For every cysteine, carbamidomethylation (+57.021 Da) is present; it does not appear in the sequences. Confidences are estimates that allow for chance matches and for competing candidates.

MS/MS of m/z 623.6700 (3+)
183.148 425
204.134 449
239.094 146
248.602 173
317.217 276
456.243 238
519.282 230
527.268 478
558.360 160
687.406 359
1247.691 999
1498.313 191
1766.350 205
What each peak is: 204.134: y2, 317.217: y3, 558.360: y5, 687.406: y6, 456.243: b5, 183.148: a2
Peptide: LPSTGIEQENIEQIIGK
Match confidence: 90%
Calculated mass: 1867.9891 Da
Share of listed intensity explained: 44%
Cleavages seen: 5 of 16
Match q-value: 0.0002
From protein: 2-oxoglutarate dehydrogenase, mitochondrial (ogdh-1, O61199)
Position in protein: 605-621
Precursor neutral mass: 1867.988 Da
Order not shown by the fragments: L1-G5, I6-I11, Q13-I14, G16-K17

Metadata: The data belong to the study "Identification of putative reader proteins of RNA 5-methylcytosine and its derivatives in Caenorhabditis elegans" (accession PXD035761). Origin (species): Caenorhabditis elegans. Digestion of the proteins employed trypsin. Mass spectrometer: Q Exactive. Processing: isotope clusters collapsed and converted to charge 1; other peaks left as measured.